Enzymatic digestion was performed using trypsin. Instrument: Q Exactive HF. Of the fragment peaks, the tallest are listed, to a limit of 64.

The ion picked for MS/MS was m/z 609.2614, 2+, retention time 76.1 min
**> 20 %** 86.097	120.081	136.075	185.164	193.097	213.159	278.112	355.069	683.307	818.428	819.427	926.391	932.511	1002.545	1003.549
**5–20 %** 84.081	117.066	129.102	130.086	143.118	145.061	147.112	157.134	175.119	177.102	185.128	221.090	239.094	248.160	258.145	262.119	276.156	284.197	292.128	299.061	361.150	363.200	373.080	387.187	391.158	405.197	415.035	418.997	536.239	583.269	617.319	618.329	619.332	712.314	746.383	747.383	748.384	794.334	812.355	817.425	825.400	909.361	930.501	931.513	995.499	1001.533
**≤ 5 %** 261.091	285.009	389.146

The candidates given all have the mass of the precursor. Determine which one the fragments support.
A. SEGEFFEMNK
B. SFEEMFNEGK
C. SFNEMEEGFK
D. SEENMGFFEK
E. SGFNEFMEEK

Which one? E, SGFNEFMEEK.

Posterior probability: 99%
Fragment annotation: 147.112 [y1] | 276.156 [y2] | 405.197 [y3] | 536.239 [y4] | 683.307 [y5] | 812.355 [y6] | 926.391 [y7] | 145.061 [b2] | 292.128 [b3] | 129.102 [y1-H2O] | 130.086 [y1-NH3] | 258.145 [y2-H2O] | 387.187 [y3-H2O] | 794.334 [y6-H2O] | 909.361 [y7-NH3] | 389.146 [b4-NH3] | 117.066 [a2] | 391.158 [internal-FNE] | 84.081 [immonium K-NH3] | 120.081 [immonium F]